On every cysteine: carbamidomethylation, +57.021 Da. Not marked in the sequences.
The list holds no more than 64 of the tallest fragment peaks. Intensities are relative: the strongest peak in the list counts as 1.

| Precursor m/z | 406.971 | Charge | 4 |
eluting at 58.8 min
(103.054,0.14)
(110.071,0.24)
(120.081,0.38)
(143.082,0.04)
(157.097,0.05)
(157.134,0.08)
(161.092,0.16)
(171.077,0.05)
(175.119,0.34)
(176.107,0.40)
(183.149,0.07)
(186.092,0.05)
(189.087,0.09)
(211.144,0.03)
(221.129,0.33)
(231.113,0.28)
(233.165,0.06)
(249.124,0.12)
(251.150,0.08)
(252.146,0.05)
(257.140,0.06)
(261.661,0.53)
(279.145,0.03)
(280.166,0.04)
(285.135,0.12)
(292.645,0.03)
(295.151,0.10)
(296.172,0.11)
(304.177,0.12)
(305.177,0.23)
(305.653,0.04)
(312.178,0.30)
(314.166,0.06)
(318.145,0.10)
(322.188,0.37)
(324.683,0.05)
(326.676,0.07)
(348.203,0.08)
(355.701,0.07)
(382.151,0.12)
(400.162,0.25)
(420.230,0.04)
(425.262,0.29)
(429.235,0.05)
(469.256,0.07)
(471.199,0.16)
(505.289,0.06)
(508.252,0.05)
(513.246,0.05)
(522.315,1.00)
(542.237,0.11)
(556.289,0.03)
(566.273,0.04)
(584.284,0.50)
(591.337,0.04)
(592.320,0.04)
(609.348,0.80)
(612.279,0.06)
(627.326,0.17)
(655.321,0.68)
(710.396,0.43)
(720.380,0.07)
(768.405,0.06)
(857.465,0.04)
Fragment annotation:
522.315,y4
609.348,y5
655.321,b6
261.661,y4++
584.284,b5
710.396,y6
120.081,immonium F
322.188,b3
175.119,y1
221.129,internal FT-CO
312.178,y2
425.262,y3
231.113,internal FT-H2O
400.162,internal HFD
110.071,immonium H
305.177,y5++
627.326,a6
471.199,internal HFDA
161.092,internal TS-CO
304.177,b3-H2O
285.135,internal HF
249.124,internal FT
296.172,y5-H2O++
295.151,y2-NH3
189.087,internal TS
348.203,internal PLH
157.134,a2
251.150,internal IH
183.149,internal PL-CO
469.256,b4
326.676,y11++++
355.701,y6++
505.289,y4-NH3
768.405,b7
257.140,internal HF-CO
429.235,y7++
513.246,internal IHFD
171.077,internal TS-H2O
420.230,y7-H2O++
857.465,y7
566.273,b5-H2O
592.320,y5-NH3
591.337,y5-H2O
556.289,a5
292.645,b5++
211.144,internal PL
Sequences that fit: {"AIHFDAIFTSPLHR": 0.99}
Modified residues: none
Intensity explained: 86%
Bonds covered: 11 of 13
Source protein: Alpha-ribazole-5'-phosphate phosphatase (SMUL_2092, A0AA86E322)
Location: 46-59
Neutral mass: 1623.855 Da

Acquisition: Species listed for the study: Sulfurospirillum multivorans and Sulfurospirillum cavolei NBRC 109482. Conditions of this sample: material: cells; extract: crude extract, short SDS gel cleanup. Cleavage enzyme: trypsin. The measurements used Orbitrap Fusion as the mass spectrometer and HCD for fragmentation.